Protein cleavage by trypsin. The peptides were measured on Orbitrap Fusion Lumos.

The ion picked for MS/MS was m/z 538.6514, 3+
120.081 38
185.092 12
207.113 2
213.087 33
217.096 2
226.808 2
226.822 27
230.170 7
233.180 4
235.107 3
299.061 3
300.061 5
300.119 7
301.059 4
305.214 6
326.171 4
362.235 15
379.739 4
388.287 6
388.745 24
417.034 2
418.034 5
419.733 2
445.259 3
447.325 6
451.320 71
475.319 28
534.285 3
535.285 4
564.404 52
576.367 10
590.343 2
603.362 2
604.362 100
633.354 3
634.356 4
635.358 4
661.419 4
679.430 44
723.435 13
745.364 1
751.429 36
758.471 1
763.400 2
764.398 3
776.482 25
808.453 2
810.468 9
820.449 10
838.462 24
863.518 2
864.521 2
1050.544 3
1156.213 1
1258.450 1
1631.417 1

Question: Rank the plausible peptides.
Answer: [+304.2071]-GLEFSPDLK[+304.2071], 0.99

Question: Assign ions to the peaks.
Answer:
451.320 y(1)
564.404 y(2)
679.430 y(3)
776.482 y(4)
388.745 y(4)²⁺
863.518 y(5)
362.235 b(1)
475.319 b(2)
604.362 b(3)
751.429 b(4)
838.462 b(5)
1050.544 b(7)
661.419 y(3)-H2O
758.471 y(4)-H2O
379.739 y(4)-H2O²⁺
820.449 b(5)-H2O
447.325 a(2)
576.367 a(3)
723.435 a(4)
810.468 a(5)
185.092 internal SP
207.113 internal FS-CO
213.087 internal PD
217.096 internal FS-H2O
235.107 internal FS
300.119 internal SPD
326.171 internal PDL
120.081 imm F
305.214 tag ion
864.521 y(5) M+1